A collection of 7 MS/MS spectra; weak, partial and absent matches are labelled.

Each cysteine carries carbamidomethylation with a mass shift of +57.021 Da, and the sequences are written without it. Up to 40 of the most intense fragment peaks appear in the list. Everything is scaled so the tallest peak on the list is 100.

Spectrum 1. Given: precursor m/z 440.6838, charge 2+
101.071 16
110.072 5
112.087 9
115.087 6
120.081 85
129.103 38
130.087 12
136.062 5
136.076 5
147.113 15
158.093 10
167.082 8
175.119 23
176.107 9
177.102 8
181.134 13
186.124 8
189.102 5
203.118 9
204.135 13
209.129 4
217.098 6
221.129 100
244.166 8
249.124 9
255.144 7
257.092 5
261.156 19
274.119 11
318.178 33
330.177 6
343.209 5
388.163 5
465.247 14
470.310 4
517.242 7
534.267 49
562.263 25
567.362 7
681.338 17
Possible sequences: {"TFS[Phospho]FGGGK": 0.99}
From protein: Uncharacterized protein (NCU09370, V5IQW5)
Species: Neurospora crassa
Observed mass: 879.353 Da
Peak annotations: 120.081 [immonium F]; 129.103 [y_1-H2O]; 130.087 [y_1-NH3]; 147.113 [y_1]; 186.124 [y_2-H2O]; 204.135 [y_2]; 221.129 [a_2]; 249.124 [b_2]; 261.156 [y_3]; 318.178 [y_4]; 465.247 [y_5]; 534.267 [y_6-H3PO4]; 681.338 [y_7-H3PO4]

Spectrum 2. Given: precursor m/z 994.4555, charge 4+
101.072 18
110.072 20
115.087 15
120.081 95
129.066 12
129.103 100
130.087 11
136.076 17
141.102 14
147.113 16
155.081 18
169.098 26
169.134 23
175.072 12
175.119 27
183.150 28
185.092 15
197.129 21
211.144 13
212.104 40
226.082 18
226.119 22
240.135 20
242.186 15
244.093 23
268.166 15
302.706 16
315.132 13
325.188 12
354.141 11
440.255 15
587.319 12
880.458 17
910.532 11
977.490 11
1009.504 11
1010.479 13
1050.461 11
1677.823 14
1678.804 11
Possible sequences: {"SSSAGGGGGNVQFGGPLGGS[Phospho]PVDKFPNLNTEEGFNEASKK": 0.50, "SSS[Phospho]AGGGGGNVQFGGPLGGSPVDKFPNLNTEEGFNEASKK": 0.05}
Observed mass: 3973.793 Da
Peak annotations (first sequence): 101.072 [immonium Q]; 120.081 [immonium F]; 129.103 [y_1-H2O]; 130.087 [y_1-NH3]; 147.113 [y_1]; 175.072 [b_2]; 212.104 [internal GGP]; 244.093 [b_3-H2O]; 268.166 [internal GPL]; 315.132 [b_4-H2O]; 325.188 [internal PNL]; 440.255 [internal PVDK]; 587.319 [internal PVDKF]; 880.458 [y_8]; 1009.504 [y_9]; 1677.823 [y_15]

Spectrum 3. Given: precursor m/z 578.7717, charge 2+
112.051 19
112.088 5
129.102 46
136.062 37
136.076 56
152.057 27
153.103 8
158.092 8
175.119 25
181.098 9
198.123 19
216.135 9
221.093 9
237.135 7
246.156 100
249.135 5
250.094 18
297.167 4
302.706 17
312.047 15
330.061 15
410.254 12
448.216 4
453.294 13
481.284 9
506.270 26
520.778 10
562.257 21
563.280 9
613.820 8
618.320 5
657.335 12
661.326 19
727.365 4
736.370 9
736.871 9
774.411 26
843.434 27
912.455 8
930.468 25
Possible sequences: {"KSS[Phospho]LVNSDAR": 0.98}
From protein: NAD kinase/ATP NAD kinase (NCU03741, Q1K7X2)
Species: Neurospora crassa
Observed mass: 1155.529 Da
Peak annotations: 112.088 [immonium R-NH3]; 158.092 [y_1-NH3]; 175.119 [y_1]; 198.123 [b_2-H2O]; 216.135 [b_2]; 246.156 [y_2]; 448.216 [y_4]; 562.257 [y_5]; 661.326 [y_6]; 774.411 [y_7]; 843.434 [y_8-H3PO4]; 930.468 [y_9-H3PO4]

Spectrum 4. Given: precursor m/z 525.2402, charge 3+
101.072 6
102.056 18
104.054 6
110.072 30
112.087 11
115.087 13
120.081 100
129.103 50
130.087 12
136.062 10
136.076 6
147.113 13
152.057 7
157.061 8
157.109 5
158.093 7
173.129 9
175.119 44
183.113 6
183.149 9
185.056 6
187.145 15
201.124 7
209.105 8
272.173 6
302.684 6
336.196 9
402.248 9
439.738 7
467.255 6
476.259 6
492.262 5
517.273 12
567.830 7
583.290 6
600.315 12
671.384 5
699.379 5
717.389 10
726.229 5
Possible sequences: {"RSSDS[Phospho]MLSIDLNR": 0.35, "RSS[Phospho]DSMLSIDLNR": 0.25, "RS[Phospho]SDSMLSIDLNR": 0.20, "RSSDSMLS[Phospho]IDLNR": 0.10}
From protein: Telomere silencing protein Zds1 (NCU09860, V5ILL7)
Species: Neurospora crassa
Observed mass: 1572.699 Da
Peak annotations (first sequence): 104.054 [immonium M]; 112.087 [immonium R-NH3]; 157.109 [y_1-H2O]; 158.093 [y_1-NH3]; 175.119 [y_1]; 402.248 [y_3]; 517.273 [y_4]; 699.379 [y_6-H2O]; 717.389 [y_6]; 726.229 [b_6-H2O]

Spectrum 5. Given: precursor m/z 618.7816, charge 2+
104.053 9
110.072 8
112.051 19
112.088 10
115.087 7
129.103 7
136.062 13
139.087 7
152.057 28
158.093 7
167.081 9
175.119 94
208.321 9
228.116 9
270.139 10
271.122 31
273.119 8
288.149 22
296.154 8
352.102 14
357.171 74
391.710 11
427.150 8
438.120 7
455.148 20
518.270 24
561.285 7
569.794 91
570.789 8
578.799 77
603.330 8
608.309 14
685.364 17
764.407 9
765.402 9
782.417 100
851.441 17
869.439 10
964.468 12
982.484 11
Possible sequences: {"MRS[Phospho]PPANIDR": 0.90}
From protein: Arsenite resistance protein Ars2 (NCU02800, Q7SEL2)
Species: Neurospora crassa
Observed mass: 1235.549 Da
Peak annotations: 104.053 [immonium M]; 112.088 [immonium R-NH3]; 158.093 [y_1-NH3]; 175.119 [y_1]; 270.139 [b_2-H2O]; 271.122 [b_2-NH3]; 273.119 [y_2-NH3]; 288.149 [b_2]; 357.171 [b_3-H3PO4]; 391.710 [y_7^2]; 427.150 [a_3]; 438.120 [b_3-NH3]; 455.148 [b_3]; 569.794 [parent-H3PO4^2]; 608.309 [internal PPANID]; 685.364 [y_6]; 764.407 [y_7-H2O]; 782.417 [y_7]; 851.441 [y_8-H3PO4]; 964.468 [b_9-H3PO4]

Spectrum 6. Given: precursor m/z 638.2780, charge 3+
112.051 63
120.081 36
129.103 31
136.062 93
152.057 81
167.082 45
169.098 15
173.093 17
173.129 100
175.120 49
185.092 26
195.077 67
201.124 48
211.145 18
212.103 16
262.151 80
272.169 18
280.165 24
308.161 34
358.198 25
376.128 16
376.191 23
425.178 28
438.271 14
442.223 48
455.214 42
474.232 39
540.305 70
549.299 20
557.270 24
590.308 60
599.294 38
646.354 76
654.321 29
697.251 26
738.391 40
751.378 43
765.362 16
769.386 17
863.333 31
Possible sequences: {"SLATTANPNDS[Phospho]DPSSSLR": 0.50, "SLATT[Phospho]ANPNDSDPSSSLR": 0.05, "SLAT[Phospho]TANPNDSDPSSSLR": 0.05}
Observed mass: 1911.812 Da
Peak annotations (first sequence): 173.129 [a_2]; 175.120 [y_1]; 201.124 [b_2]; 549.299 [y_5]; 646.354 [y_6]; 738.391 [b_8-H2O]

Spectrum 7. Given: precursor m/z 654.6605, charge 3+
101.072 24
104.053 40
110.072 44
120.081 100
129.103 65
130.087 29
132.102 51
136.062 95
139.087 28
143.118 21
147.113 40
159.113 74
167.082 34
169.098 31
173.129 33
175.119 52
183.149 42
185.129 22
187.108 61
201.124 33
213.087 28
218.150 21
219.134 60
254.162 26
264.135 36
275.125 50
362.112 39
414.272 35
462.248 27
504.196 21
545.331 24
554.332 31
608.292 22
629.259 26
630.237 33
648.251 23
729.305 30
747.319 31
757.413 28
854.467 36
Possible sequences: {"SVAPIPDMGLDLTAS[Phospho]PVAK": 0.85, "SVAPIPDMGLDLT[Phospho]ASPVAK": 0.05}
From protein: Uncharacterized protein (NCU07875, Q7SAR9)
Species: Neurospora crassa
Observed mass: 1960.960 Da
Peak annotations (first sequence): 104.053 [immonium M]; 129.103 [y_1-H2O]; 130.087 [y_1-NH3]; 147.113 [y_1]; 159.113 [y_3^2]; 169.098 [b_2-H2O]; 187.108 [b_2]; 201.124 [y_2-NH3]; 218.150 [y_2]; 414.272 [y_4]; 554.332 [y_6-H3PO4]; 629.259 [internal PDMGLD]

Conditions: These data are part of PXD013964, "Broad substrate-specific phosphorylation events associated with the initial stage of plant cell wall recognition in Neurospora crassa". The sample material stems from Neurospora crassa. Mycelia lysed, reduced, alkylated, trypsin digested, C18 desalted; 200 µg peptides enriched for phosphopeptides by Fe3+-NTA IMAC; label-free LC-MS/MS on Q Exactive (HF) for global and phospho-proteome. The protease used was trypsin.